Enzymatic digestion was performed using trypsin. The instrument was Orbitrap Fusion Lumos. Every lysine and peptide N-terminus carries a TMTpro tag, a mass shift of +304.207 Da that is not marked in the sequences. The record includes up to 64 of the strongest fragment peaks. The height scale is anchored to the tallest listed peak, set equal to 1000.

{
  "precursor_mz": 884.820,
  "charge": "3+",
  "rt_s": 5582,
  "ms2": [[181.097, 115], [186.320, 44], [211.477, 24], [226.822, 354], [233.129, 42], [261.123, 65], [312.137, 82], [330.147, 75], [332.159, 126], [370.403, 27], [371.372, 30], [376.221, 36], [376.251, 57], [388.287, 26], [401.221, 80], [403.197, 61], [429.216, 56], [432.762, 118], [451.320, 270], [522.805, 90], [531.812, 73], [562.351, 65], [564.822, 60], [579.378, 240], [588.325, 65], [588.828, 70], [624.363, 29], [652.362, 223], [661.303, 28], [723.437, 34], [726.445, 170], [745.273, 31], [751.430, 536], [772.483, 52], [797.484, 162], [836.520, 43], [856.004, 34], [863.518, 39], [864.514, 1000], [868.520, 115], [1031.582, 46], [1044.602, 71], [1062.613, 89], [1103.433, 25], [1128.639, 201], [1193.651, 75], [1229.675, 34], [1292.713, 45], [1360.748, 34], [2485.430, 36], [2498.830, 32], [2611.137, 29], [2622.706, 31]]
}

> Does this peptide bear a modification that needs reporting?
None to report.

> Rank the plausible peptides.
AFEVLPTMVMTPYAAFQK
Estimated probability: 99%
Runners-up: n/a

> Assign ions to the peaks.
mz,ion
451.32,y1 +K
579.38,y2 +Q
726.45,y3 +F
797.48,y4 +A
868.52,y5 +A
1031.58,y6 +Y
1128.64,y7 +P
564.82,y7^2
1229.68,y8 +T
376.25,b1 +A
652.36,b3 +FE
751.43,b4 +V
864.51,b5 +L
1062.61,b7 +PT
1193.65,b8 +M
1292.71,b9 +V
562.35,y2-17
1044.60,b7-18
624.36,a3
723.44,a4
836.52,a5
233.13,PY-28 internal
261.12,PY internal
312.14,PTM-18 internal
330.15,PTM internal
332.16,PYA internal
403.20,PYAA internal
429.22,PTMV internal
661.30,PTMVMT internal

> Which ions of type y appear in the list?
y1, y2, y3, y4, y5, y6, y7 and y8.

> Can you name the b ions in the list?
b1, b3, b4, b5, b7, b8 and b9.